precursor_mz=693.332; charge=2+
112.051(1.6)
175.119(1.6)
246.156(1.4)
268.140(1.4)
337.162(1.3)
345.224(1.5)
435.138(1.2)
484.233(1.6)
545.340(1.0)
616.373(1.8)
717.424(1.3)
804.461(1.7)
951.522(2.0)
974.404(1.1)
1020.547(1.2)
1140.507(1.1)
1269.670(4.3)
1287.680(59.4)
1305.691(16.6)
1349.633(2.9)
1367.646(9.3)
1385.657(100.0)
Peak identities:
ion	m/z
y1	175.119
y2	246.156
y3	345.224
y5	545.340
y6	616.373
y7	717.424
y8	804.461
y9	951.522
b2	268.140
b3	435.138
b10	1140.507
y10-H3PO4	1020.547
b3-H3PO4	337.162
b4-H3PO4	484.233
parent	1385.657
Sequence: [-17.0265]-QRS[+79.9663]FSTASIVAR - good
Mods: cyclisation to pyroglutamate on the N-terminus and phosphorylation on S3
Molecular formula: C56H93N18O21P
Monoisotopic mass: 1384.6500 Da
Intensity explained: 56%
Cleavages seen: 9 of 11
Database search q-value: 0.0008
Species: Exaiptasia diaphana
Order taken from the database: Q1-R2, S8-I9

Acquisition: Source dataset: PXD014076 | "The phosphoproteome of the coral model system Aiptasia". The origin of the sample is Exaiptasia diaphana. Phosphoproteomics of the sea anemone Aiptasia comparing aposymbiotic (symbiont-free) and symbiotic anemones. Experimental condition: material: whole anemones; extract: TiO2 phosphopeptide enrichment after high pH fractionation. Cleavage enzyme: trypsin. Fragment m/z values are singly charged equivalents where a charge could be assigned, and as recorded otherwise.